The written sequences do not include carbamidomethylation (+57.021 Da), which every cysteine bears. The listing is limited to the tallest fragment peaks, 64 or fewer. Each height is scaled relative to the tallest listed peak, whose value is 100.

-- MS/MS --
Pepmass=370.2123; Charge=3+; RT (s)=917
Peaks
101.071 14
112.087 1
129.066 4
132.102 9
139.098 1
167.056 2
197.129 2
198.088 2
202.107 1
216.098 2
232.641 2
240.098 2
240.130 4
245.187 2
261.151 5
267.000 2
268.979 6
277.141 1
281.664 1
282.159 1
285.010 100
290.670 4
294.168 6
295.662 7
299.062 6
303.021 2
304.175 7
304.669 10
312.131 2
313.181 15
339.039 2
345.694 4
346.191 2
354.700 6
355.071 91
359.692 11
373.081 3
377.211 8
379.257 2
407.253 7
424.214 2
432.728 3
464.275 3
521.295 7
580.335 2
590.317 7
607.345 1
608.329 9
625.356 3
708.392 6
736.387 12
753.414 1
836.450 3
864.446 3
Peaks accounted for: y1+ +L at 132.102 | y2+ +L at 245.187 | b2+ +RH at 294.168 | b3+ +L at 407.253 | b4+ +G at 464.275 | b4++ at 232.641 | b5+ +G at 521.295 | b5++ at 261.151 | b6+ +S at 608.329 | b6++ at 304.669 | b7+ +Q at 736.387 | b8+ +Q at 864.446 | b8++ at 432.728 | b2-NH3+ at 277.141 | b6-H2O+ at 590.317 | b6-H2O++ at 295.662 | b7-H2O++ at 359.692 | b8-NH3++ at 424.214 | a3+ at 379.257 | a6+ at 580.335 | a7+ at 708.392 | a8+ at 836.450 | immonium Q at 101.071 | immonium R-NH3 at 112.087
Putative peptide: RHLGGSQQLL (prob. 0.99)
Mods: none
Elemental formula: C47H81N17O14
Precursor error: +0.2 ppm
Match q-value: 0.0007
Species: Homo sapiens
Neutral mass: 1107.615 Da
Specificity: one end was not made by the enzyme

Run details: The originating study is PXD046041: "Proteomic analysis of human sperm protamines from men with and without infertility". Source organism: Homo sapiens. Experimental condition: material: sperm; extract: acid-extracted protamines, gel bands of protamine 1 and 2. Protease for the digest: chymotrypsin. The instrument in this experiment was Orbitrap Fusion Lumos.